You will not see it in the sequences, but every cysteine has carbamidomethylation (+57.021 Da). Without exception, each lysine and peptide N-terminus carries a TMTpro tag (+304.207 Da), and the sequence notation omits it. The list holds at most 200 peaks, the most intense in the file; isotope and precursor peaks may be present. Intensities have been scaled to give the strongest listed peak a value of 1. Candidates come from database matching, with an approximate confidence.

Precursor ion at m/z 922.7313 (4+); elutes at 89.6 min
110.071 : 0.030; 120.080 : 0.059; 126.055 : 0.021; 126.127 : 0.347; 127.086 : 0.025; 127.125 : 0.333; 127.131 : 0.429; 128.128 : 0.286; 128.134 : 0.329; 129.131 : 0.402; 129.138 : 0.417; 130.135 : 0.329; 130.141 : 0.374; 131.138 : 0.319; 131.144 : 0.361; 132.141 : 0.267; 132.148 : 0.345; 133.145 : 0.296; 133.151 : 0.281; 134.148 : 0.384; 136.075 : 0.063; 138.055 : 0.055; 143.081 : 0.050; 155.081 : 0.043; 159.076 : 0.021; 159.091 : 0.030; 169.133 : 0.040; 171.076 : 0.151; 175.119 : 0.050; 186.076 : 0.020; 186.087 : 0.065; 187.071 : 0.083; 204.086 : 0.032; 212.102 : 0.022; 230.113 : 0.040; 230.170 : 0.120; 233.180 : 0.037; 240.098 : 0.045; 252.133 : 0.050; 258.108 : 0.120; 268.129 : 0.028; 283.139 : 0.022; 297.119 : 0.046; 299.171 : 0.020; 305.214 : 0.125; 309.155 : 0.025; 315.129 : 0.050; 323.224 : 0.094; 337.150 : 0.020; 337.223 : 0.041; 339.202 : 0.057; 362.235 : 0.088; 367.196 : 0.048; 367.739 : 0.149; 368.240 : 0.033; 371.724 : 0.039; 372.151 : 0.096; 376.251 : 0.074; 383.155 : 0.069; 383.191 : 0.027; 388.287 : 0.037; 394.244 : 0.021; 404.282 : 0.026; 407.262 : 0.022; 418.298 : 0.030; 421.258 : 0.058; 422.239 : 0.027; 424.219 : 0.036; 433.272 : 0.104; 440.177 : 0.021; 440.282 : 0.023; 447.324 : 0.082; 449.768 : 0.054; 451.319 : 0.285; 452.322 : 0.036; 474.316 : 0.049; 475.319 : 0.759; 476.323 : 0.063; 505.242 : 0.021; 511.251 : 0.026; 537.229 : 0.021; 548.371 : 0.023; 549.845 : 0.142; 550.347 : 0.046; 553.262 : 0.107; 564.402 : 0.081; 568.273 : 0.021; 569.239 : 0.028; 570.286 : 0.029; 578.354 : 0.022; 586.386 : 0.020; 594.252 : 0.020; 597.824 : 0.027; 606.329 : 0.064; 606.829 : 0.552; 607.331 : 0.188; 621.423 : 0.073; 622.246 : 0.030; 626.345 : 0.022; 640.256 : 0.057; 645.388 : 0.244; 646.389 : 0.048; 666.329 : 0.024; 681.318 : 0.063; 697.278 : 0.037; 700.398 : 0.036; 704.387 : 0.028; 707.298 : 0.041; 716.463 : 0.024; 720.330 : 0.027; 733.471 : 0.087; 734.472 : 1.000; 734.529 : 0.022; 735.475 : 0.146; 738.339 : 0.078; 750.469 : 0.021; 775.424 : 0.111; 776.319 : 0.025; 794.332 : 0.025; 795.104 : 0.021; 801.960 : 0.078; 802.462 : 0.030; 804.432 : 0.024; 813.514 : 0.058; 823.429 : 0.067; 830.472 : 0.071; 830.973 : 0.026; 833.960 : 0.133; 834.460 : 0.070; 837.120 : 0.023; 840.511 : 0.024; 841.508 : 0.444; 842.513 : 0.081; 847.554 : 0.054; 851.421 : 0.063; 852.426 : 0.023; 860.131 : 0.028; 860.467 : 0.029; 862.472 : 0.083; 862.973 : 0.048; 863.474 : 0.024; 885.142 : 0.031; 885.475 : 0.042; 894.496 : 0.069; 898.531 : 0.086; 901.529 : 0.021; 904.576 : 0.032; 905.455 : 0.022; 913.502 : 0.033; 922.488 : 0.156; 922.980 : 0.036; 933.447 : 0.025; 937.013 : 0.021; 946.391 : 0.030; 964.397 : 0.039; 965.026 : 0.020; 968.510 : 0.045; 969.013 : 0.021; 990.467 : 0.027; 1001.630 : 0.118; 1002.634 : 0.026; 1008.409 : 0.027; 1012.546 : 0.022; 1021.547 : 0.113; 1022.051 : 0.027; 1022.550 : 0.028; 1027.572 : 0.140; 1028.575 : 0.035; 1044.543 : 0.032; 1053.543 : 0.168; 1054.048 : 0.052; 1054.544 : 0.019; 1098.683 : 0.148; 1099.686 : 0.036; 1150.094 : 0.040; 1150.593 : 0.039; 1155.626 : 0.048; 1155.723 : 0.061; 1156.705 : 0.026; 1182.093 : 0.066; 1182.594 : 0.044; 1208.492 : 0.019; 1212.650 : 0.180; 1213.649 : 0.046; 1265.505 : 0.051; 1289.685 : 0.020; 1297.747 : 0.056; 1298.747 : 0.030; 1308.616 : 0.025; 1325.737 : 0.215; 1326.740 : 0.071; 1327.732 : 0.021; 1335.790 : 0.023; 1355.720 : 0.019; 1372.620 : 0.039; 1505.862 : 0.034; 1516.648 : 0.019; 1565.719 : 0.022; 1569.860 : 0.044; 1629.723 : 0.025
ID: GIP(ox)GPVGEQGLP(ox)GSP(ox)GPDGPP(ox)GPM(ox)GPPGLP(ox)GLK (0.50); or GIP(ox)GPVGEQGLP(ox)GSP(ox)GPDGPP(ox)GP(ox)MGPPGLP(ox)GLK (0.20)
Same sequence; the site is what is uncertain.
Precursor neutral mass: 3686.896 Da
Peak labels under the best match:
734.472,y4
475.319,b2
841.508,b6
127.131,tag reporter
129.138,tag reporter
129.131,tag reporter
134.148,tag reporter
130.141,tag reporter
131.144,tag reporter
126.127,tag reporter
132.148,tag reporter
127.125,tag reporter
128.134,tag reporter
130.135,tag reporter
131.138,tag reporter
133.145,tag reporter
128.128,tag reporter
451.319,y1
133.151,tag reporter
132.141,tag reporter
645.388,b4
1325.737,b11
1212.650,b10
1053.543,y19^2+
171.076,int P(ox)G
367.739,y4^2+
1098.683,y8
735.475,y4 isotope
549.845,y8^2+
1027.572,b8
833.960,y14^2+
305.214,cleaved tag
258.108,int EQ
1001.630,y7
1021.547,y19-64^2+
553.262,int P(ox)GPVGE
372.151,int GEQG
362.235,b1
898.531,b7
862.472,y15^2+
187.071,int GE
447.324,a2
564.402,y2
842.513,b6 isotope
801.960,y14-64^2+
621.423,y3
830.472,y15-64^2+
1326.740,b11 isotope
834.460,y14^2+ isotope
383.155,int P(ox)GPD
1182.093,y22^2+
186.087,int QG
476.323,b2 isotope
813.514,a6
1297.747,a11
847.554,y5
1054.048,y19^2+ isotope
252.133,int GPP
143.081,int P(ox)G-28
315.129,int GEQ
367.196,int P(ox)GPV
1155.626,b9
862.973,y15^2+ isotope
646.389,b4 isotope
297.119,int GEQ-18
550.347,y8^2+ isotope
1213.649,b10 isotope
968.510,y17^2+
240.098,int EQ-18
1182.594,y22^2+ isotope
1569.860,y13
155.081,int GP
230.113,int EQ-28
1150.094,y22-64^2+
1150.593,y22-64^2+ isotope
452.322,y1 isotope
1099.686,y8 isotope
700.398,y11^2+
424.219,int P(ox)GPVG
1028.575,b8 isotope
1505.862,y13-64
368.240,y4^2+ isotope
1044.543,y19-18^2+
904.576,y6
1298.747,a11 isotope
802.462,y14-64^2+ isotope
569.239,int PP(ox)GPM(ox)G
1022.550,y19-64^2+ 2nd isotope
268.129,int P(ox)GP
383.191,int PVGE
1022.051,y19-64^2+ isotope
511.251,int PVGEQ
830.973,y15-64^2+ isotope
1002.634,y7 isotope
309.155,int GPPG
127.086,int GP-28
716.463,y4-18
863.474,y15^2+ 2nd isotope
1335.790,y11-64
578.354,y9^2+
440.177,int P(ox)GPDG
159.076,int GE-28
969.013,y17^2+ isotope
537.229,int P(ox)GPDGP
1327.732,b11 2nd isotope
568.273,int PVGEQG
299.171,int QGL
1054.544,y19^2+ 2nd isotope

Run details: Sample organism: Homo sapiens. The digestion used trypsin. Fragmentation: HCD; instrument: Orbitrap Exploris 480.